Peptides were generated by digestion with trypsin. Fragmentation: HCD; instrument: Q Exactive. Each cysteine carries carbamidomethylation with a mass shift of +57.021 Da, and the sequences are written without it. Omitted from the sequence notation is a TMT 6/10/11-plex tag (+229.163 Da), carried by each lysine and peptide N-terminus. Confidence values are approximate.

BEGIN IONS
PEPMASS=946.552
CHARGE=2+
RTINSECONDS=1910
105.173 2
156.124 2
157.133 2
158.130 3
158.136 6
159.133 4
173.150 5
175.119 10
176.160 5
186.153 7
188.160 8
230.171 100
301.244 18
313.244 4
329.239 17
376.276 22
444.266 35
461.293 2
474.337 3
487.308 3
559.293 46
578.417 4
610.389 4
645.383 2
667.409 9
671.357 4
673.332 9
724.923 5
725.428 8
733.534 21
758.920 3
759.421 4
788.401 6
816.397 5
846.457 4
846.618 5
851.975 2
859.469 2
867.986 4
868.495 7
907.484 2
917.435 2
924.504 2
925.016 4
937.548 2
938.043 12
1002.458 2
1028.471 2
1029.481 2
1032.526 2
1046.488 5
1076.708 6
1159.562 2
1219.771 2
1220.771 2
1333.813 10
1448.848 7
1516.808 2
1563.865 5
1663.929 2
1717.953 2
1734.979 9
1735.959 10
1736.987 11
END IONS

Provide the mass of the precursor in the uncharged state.
The neutral mass is 1891.089 Da, from (m/z − 1.00728) × 2.

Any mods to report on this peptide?
Yes, record methylation on E5.

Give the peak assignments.
376.276: y1 +K; 733.534: y2 +K; 846.618: y3 +I; 1076.708: y5 +ET; 1219.771: y6 +E[+14.0157]; 610.389: y6^2; 1333.813: y7 +N; 667.409: y7^2; 1448.848: y8 +D; 724.923: y8^2; 1563.865: y9 +D; 329.239: b1 +V; 444.266: b2 +D; 559.293: b3 +D; 673.332: b4 +N; 816.397: b5 +E[+14.0157]; 1046.488: b7 +ET; 1159.562: b8 +I; 758.920: b9^2 +K; 1028.471: b7-18; 301.244: a1; 788.401: a5; 937.548: prec-18^2; 938.043: prec-17^2; 230.171: cleaved tag; 725.428: y8^2 isotope; 759.421: b9^2 isotope; 1029.481: b7-18 isotope; 1220.771: y6 isotope

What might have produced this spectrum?
VDDNE[+14.0157]ETIKK
Certainty: 90%

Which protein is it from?
Adenylate kinase isoenzyme 1 (Ak1, Q9R0Y5), residues 139 to 148.

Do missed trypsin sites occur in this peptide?
The enzyme failed to cut after K9, giving a count of 1.